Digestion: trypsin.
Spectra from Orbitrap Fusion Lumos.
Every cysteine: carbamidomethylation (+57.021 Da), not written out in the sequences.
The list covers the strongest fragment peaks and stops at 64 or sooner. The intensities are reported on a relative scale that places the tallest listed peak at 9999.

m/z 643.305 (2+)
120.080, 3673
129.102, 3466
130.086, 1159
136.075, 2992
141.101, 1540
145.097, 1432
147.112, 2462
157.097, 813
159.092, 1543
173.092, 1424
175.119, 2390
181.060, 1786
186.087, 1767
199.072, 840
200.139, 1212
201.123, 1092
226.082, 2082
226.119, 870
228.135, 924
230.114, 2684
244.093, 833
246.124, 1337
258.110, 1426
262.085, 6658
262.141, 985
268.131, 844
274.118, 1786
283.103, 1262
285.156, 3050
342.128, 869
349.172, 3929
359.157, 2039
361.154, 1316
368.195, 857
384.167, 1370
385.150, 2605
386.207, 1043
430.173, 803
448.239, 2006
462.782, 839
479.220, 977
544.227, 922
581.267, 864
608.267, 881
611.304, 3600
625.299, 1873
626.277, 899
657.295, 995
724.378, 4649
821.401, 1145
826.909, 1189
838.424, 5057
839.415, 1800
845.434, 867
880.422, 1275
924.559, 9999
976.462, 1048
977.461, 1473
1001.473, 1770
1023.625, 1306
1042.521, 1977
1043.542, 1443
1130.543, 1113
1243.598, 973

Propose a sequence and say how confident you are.
ENGFNIYVSDK (prob. 99%)

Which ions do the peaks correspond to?
120.080 imm. F | 129.102 y1-H2O | 130.086 y1-NH3 | 136.075 imm. Y | 147.112 y1 | 226.082 b2-H2O | 244.093 b2 | 262.141 y2 | 283.103 b3-H2O | 349.172 y3 | 430.173 b4-H2O | 448.239 y4 | 611.304 y5 | 657.295 b6-H2O | 724.378 y6 | 821.401 y7-NH3 | 838.424 y7 | 1042.521 y9

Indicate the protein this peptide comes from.
Polypeptide N-acetylgalactosaminyltransferase 10 (GALNT10, Q86SR1), residues 110 to 120.

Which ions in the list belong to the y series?
y1, y2, y3, y4, y5, y6, y7 and y9.

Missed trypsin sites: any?
Missed sites: 0.

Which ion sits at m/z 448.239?
m/z 448.239, ion y4, the last 4 residues (VSDK), charge 1+.